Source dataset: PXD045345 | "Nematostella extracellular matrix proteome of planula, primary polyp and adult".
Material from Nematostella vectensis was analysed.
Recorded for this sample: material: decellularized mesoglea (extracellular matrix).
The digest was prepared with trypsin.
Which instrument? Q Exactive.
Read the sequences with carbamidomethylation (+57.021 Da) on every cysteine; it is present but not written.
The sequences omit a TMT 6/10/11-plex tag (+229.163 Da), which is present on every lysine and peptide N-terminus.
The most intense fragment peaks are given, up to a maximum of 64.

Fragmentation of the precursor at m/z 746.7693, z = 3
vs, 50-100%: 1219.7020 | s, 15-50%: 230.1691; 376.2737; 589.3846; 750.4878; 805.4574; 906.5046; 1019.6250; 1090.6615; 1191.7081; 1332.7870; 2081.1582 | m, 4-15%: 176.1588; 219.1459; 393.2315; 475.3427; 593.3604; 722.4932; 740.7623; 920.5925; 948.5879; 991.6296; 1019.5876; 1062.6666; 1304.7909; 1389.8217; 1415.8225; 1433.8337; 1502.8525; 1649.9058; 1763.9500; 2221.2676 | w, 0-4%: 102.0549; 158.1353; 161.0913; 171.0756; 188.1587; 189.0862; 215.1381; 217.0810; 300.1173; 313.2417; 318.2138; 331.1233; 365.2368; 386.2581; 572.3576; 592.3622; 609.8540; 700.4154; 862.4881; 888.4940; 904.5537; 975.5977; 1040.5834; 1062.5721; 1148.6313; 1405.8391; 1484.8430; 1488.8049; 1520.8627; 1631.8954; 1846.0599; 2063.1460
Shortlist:
  YKPTAAEITSENVK - 0.99
Chemical formula: C92[13C]12H171N20[15N]3O30
Calculated mass: 2237.2876 Da
Mass error: -0.7 ppm
Protein: Protein disulfide-isomerase (NEMVEDRAFT_v1g118540, A7SHH5)
Precursor neutral mass: 2237.286 Da
Matched peaks: 376.2737 -> y1; 475.3427 -> y2; 589.3846 -> y3; 805.4574 -> y5; 906.5046 -> y6; 1019.5876 -> y7; 1148.6313 -> y8; 1488.8049 -> y12; 1846.0599 -> y13; 393.2315 -> b1; 750.4878 -> b2; 948.5879 -> b4; 1019.6250 -> b5; 1090.6615 -> b6; 1219.7020 -> b7; 1332.7870 -> b8; 1433.8337 -> b9; 1520.8627 -> b10; 1649.9058 -> b11; 1763.9500 -> b12; 572.3576 -> y3-17; 700.4154 -> y4-18; 888.4940 -> y6-18; 1415.8225 -> b9-18; 1502.8525 -> b10-18; 1631.8954 -> b11-18; 365.2368 -> a1; 722.4932 -> a2; 920.5925 -> a4; 991.6296 -> a5; 1062.6666 -> a6; 1191.7081 -> a7; 1304.7909 -> a8; 1405.8391 -> a9; 740.7623 -> precursor-18^3; 161.0913 -> internal-TS-28; 171.0756 -> internal-TS-18; 189.0862 -> internal-TS; 215.1381 -> internal-IT; 217.0810 -> internal-SE; 331.1233 -> internal-SEN; 102.0549 -> imm E; 230.1691 -> tag ion